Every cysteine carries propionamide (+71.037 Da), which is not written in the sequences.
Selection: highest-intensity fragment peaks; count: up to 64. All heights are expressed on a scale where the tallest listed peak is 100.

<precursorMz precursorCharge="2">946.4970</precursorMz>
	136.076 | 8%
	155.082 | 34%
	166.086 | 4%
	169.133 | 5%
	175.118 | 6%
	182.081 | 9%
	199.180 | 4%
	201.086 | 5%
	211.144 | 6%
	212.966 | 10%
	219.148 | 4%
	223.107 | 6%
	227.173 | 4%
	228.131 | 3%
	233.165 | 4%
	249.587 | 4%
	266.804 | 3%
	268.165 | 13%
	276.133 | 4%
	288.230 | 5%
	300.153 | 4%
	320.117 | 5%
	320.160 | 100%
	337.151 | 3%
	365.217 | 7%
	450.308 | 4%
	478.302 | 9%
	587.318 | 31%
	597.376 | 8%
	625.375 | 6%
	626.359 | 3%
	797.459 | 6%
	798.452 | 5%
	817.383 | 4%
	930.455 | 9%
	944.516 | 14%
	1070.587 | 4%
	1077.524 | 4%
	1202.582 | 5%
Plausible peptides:
#1 AEVESFATLFPLPGLPGF (prob. 90%)
Mods: none
Molecular formula: C92H134N18O25
Bonds covered: 8 of 17
Protein: Serine hydroxymethyltransferase, cytosolic (SHMT1, Q5E9P9)
Peak identities: int. PG at 155.082, y1 at 166.086, b2 at 201.086, int. PL at 211.144, y2 at 223.107, int. LPG at 268.165, b3 at 300.153, y3 at 320.160, int. PLPG at 365.217, int. PLPGL at 478.302, y6 at 587.318, y8 at 797.459, b9-H2O at 930.455, y9 at 944.516, b10-H2O at 1077.524

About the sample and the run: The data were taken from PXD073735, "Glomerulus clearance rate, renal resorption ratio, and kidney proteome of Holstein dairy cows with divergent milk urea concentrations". The sample comes from Bos taurus. Sample details: strain: German Holstein; material: kidney cortex and medulla; medium: total mixed ration, 15% crude protein. Protease for the digest: trypsin. The instrument was Q Exactive HF.